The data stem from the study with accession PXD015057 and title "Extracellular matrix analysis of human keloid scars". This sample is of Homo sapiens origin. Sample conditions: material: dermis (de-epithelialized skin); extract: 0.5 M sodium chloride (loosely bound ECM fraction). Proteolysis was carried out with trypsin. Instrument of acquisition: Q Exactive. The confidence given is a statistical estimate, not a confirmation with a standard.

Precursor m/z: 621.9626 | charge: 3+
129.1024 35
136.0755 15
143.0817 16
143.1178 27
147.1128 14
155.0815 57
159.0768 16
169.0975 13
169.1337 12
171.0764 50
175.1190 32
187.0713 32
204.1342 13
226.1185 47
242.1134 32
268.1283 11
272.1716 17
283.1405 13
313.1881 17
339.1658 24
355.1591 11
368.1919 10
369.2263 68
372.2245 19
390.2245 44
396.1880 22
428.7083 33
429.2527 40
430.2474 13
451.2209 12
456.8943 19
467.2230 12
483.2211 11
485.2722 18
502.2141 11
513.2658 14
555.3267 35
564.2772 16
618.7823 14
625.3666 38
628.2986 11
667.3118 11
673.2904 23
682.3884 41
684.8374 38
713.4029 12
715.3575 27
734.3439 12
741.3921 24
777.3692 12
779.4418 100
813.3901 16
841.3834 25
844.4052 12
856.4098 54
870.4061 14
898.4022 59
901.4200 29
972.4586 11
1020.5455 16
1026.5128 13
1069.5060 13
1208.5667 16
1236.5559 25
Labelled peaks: 175.1190 [y1]; 272.1716 [y2]; 369.2263 [y3]; 555.3267 [y5]; 715.3575 [y6]; 844.4052 [y7]; 901.4200 [y8]; 451.2209 [y8++]; 972.4586 [y9]; 1069.5060 [y10]; 187.0713 [b2]; 483.2211 [b6]; 159.0768 [a2]; 226.1185 [AGP internal]; 283.1405 [GPAG internal]; 355.1591 [EAGP internal]
Leading candidate: GEAGPAGPTGPAGEC[Carbamidomethyl]SVPPR (confidence 99%)
Modifications: carbamidomethylation on C15 | Elemental formula: C77H122N24O28S | Monoisotopic mass: 1862.8581 Da | Error: +4.2 ppm | Bond coverage: 11 of 19 | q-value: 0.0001 | Taxon: Homo sapiens | Measured neutral mass: 1862.866 Da